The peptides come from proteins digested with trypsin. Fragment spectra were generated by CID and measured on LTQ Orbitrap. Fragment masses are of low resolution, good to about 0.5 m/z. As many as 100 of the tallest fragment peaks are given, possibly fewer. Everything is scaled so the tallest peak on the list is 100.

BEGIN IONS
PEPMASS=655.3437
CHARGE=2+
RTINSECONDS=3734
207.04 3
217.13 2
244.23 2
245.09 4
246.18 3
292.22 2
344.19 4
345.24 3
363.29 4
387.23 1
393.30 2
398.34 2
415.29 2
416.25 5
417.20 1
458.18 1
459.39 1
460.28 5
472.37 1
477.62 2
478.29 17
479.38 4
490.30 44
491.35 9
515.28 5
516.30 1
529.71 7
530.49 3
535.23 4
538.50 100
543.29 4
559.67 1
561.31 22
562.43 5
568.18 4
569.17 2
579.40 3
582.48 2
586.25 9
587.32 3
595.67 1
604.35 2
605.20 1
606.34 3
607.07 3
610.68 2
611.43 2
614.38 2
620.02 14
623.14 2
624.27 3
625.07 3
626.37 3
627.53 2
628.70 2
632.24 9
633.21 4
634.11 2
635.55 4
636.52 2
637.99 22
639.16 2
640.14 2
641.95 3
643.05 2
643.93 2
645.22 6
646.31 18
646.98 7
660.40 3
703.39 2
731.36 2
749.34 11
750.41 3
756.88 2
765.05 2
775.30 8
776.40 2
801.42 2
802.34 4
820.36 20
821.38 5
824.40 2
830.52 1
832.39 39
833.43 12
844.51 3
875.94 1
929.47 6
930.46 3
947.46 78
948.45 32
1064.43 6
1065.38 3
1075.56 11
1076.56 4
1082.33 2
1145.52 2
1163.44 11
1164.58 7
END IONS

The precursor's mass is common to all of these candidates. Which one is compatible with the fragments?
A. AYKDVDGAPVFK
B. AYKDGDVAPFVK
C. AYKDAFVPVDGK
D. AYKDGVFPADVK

Option: B; peptide: AYKDGDVAPFVK.

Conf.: very strong
Peak identities: 207.04 a2; 217.13 b2-H2O; 246.18 y2; 363.29 b3; 393.30 y3; 460.28 b4-H2O; 478.29 b4; 479.38 b4 iso1; 490.30 y4; 491.35 y4 iso1; 535.23 b5; 538.50 y10²⁺; 543.29 y5-H2O; 561.31 y5; 562.43 y5 iso1; 620.02 y11²⁺; 632.24 b6-H2O; 646.31 p-H2O²⁺; 660.40 y6; 749.34 b7; 750.41 b7 iso1; 775.30 y7; 776.40 y7 iso1; 802.34 b8-H2O; 820.36 b8; 821.38 b8 iso1; 832.39 y8; 833.43 y8 iso1; 929.47 y9-H2O; 947.46 y9; 948.45 y9 iso1; 1064.43 b10; 1065.38 b10 iso1; 1075.56 y10; 1076.56 y10 iso1; 1163.44 b11; 1164.58 b11 iso1